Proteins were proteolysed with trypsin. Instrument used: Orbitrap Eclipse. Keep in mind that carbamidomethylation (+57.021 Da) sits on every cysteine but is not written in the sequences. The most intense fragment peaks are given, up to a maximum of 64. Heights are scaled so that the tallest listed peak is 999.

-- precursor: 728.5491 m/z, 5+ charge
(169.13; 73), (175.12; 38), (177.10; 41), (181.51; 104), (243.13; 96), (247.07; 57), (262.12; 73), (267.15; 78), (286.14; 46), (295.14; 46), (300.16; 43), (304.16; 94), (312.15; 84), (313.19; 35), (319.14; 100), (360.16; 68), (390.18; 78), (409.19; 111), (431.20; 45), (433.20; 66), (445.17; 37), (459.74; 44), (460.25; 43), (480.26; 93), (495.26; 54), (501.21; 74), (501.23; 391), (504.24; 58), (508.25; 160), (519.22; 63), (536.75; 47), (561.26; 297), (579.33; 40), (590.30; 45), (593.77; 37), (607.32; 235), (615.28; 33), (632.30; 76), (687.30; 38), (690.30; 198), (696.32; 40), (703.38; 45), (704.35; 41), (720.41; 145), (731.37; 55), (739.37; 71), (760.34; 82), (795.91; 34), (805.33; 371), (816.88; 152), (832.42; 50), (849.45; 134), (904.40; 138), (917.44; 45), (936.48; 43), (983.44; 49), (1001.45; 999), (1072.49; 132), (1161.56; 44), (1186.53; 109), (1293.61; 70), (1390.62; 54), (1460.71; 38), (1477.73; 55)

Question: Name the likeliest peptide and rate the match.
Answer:
1) FFNVVLESANGDLALMDAVLEGFNAPVDEGAEER, probability 0.99

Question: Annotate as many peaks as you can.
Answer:
  175.12 y(1)
  243.13 LE internal
  247.07 MD internal
  262.12 FN internal
  267.15 a(2)
  286.14 GDL internal
  295.14 b(2)
  300.16 DLA internal
  304.16 y(2)
  312.15 PVD internal
  313.19 NVV internal
  319.14 GFN internal
  360.16 LMD internal
  390.18 GFNA internal
  409.19 b(3)
  431.20 ALMD internal
  433.20 y(3)
  460.25 FNVV internal
  480.26 a(4)
  501.23 y(9)²⁺
  504.24 y(4)
  508.25 b(4)
  536.75 y(10)²⁺
  561.26 y(5)
  579.33 a(5)
  590.30 b(5)-NH3
  593.77 y(11)²⁺
  607.32 b(5)
  687.30 y(13)-NH3²⁺
  690.30 y(6)
  703.38 b(6)-NH3
  720.41 b(6)
  760.34 y(14)²⁺
  805.33 y(7)
  816.88 y(15)²⁺
  832.42 b(7)-NH3
  849.45 b(7)
  904.40 y(8)
  936.48 b(8)
  983.44 y(9)-H2O
  1001.45 y(9)
  1072.49 y(10)
  1161.56 b(11)-NH3
  1186.53 y(11)
  1293.61 b(12)
  1390.62 y(13)
  1460.71 b(14)-NH3
  1477.73 b(14)

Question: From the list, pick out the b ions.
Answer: b2, b3, b4, b5, b6, b7, b8, b12 and b14.

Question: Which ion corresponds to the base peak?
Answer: m/z 1001.45: y(9), the last 9 residues (PVDEGAEER), charge 1+.

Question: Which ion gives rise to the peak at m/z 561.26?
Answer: That peak, m/z 561.26, is y(5): the last 5 residues (GAEER), charge 1+.